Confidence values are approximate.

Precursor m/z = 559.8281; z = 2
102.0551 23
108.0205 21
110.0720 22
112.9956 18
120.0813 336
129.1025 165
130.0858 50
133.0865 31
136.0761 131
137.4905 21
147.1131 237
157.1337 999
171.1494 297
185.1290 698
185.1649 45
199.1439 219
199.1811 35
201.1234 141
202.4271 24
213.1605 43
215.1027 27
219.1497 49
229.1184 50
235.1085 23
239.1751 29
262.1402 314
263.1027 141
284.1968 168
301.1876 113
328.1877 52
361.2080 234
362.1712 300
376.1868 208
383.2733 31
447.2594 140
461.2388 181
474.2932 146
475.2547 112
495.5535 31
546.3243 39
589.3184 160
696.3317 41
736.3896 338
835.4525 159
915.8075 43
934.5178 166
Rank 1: AIVVFDIVDK - confident
Modified residues: none; Elemental formula: C53H87N11O15; Calculated monoisotopic mass: 1117.6383 Da; Intensity explained: 88%; Bond coverage: 8 of 9; Protein: Dentilisin component prcA like protein (prcA, S5ZVT0); Location: 305-314
Fragment matches: 120.0813 is imm(F) | 129.1025 is y1-H2O | 130.0858 is y1-NH3 | 147.1131 is y1 | 157.1337 is a2 | 171.1494 is int. VV-CO | 185.1290 is b2 | 185.1649 is int. IV-CO | 199.1439 is int. VV | 201.1234 is int. DI-CO | 213.1605 is int. IV | 215.1027 is int. VD | 229.1184 is int. DI | 235.1085 is int. FD-CO | 262.1402 is y2 | 263.1027 is int. FD | 284.1968 is b3 | 328.1877 is int. DIV | 361.2080 is y3 | 362.1712 is int. VFD | 376.1868 is int. FDI | 461.2388 is int. VVFD | 474.2932 is y4 | 475.2547 is int. VFDI | 589.3184 is y5 | 736.3896 is y6 | 835.4525 is y7 | 934.5178 is y8

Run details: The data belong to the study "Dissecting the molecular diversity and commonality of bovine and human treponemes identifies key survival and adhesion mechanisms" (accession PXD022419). Protease for the digest: trypsin. Which instrument? Q Exactive.